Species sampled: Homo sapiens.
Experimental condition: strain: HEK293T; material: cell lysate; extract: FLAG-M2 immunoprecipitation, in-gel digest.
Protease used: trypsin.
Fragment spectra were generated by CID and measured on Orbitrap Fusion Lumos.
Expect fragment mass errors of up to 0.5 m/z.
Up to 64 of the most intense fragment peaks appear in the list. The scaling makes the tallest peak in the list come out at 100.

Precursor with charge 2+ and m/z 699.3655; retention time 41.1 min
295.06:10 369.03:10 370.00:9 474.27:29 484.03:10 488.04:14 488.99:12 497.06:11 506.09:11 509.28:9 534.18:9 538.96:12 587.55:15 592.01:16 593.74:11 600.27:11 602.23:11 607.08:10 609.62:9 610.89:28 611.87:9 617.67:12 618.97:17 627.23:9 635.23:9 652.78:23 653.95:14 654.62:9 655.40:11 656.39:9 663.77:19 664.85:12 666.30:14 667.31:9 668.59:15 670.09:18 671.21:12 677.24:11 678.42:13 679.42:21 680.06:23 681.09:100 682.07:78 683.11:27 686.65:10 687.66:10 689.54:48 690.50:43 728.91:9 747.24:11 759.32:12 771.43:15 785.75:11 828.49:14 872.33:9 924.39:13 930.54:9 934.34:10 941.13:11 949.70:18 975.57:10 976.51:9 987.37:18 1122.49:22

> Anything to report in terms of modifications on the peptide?
Yep: oxidation on M3.

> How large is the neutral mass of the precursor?
The calculation (m/z − 1.00728) × 2 returns 1396.716 Da.

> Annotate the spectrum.
474.27 is y4, 587.55 is y5, 828.49 is y7, 975.57 is y8, 1122.49 is y9, 924.39 is b7

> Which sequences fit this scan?
FQM[+15.9949]FQLIDIAR (confidence 0.95)

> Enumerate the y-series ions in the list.
y4, y5, y7, y8 and y9.

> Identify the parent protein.
RAF proto-oncogene serine/threonine-protein kinase (RAF1, P04049), residues 440 to 450.

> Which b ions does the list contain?
b7.